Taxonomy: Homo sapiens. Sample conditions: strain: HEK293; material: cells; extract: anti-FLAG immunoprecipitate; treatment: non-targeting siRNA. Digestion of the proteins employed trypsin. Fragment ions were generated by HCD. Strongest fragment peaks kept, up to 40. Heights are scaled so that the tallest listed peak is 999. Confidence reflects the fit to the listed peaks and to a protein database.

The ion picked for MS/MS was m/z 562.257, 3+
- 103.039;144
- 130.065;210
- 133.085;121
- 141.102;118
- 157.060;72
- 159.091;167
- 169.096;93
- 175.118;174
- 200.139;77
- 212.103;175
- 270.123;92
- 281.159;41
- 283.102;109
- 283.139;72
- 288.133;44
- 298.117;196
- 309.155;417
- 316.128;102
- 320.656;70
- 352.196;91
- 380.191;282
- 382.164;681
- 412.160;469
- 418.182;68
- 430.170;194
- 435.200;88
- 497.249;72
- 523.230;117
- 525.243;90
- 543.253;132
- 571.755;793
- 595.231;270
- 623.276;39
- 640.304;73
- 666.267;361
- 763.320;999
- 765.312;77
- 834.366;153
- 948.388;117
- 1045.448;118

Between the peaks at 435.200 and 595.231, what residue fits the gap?
The step is 160.031; cysteine (C) with carbamidomethylation has residue mass 160.031 and matches it.

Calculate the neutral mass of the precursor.
1683.749 Da, i.e. (m/z − 1.00728) × 3.

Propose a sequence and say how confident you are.
EWNLPPNAPAC(cam)MER - 99%

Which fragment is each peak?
{"175.12": "y1+", "435.20": "y3+", "595.23": "y4+", "298.12": "y4++", "666.27": "y5+", "763.32": "y6+", "382.16": "y6++", "834.37": "y7+", "948.39": "y8+", "1045.45": "y9+", "523.23": "y9++", "571.76": "y10++", "316.13": "b2+", "430.17": "b3+", "543.25": "b4+", "640.30": "b5+", "412.16": "b3-H2O+", "525.24": "b4-H2O+", "623.28": "b5-NH3+", "288.13": "a2+", "141.10": "int. AP-CO", "169.10": "int. AP", "212.10": "int. PN", "283.14": "int. PNA", "309.16": "int. PPN", "380.19": "int. PPNA", "159.09": "immonium W"}

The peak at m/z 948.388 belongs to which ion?
At m/z 948.388 the ion is y8+, which denotes the last 8 residues (NAPACMER), charge 1+.

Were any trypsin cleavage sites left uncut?
There are none.

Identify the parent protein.
Methylosome protein WDR77 (WDR77, Q9BQA1), residues 16 to 29.

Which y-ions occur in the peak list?
y1, y3, y4, y5, y6, y7, y8, y9 and y10.